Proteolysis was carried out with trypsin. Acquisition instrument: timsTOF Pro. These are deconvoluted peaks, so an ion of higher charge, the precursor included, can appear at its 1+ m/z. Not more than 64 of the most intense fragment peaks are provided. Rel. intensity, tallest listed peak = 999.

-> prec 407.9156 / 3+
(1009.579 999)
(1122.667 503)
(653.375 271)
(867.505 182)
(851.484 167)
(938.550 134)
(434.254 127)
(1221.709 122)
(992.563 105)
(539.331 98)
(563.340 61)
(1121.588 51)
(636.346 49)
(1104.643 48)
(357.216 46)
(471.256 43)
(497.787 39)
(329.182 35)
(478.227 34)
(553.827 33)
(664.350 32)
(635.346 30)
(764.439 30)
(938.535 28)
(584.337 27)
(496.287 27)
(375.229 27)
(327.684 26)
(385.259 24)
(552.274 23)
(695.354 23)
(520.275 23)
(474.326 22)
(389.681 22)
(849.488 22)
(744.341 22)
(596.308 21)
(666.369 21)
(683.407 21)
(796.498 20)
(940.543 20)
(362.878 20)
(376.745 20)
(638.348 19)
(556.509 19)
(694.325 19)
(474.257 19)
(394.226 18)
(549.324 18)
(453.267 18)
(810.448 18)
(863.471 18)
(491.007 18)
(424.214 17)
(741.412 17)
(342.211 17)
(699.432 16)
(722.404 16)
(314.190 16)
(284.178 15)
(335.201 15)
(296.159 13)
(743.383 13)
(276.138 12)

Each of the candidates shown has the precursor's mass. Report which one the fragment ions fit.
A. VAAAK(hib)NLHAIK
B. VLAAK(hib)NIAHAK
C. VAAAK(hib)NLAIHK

VLAAK(hib)NIAHAK, choice B. Number of matched b and y ions: 1 for A, 10 for B and 2 for C.

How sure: fairly confident
Peak identities: 539.331 -> y5, 653.375 -> y6, 867.505 -> y7, 434.254 -> y7^2, 938.535 -> y8, 1009.579 -> y9, 1122.667 -> y10, 683.407 -> b6, 342.211 -> b6^2, 796.498 -> b7, 636.346 -> y6-17, 992.563 -> y9-17, 329.182 -> int K(hib)N, 357.216 -> int AAK(hib), 471.256 -> int AAK(hib)N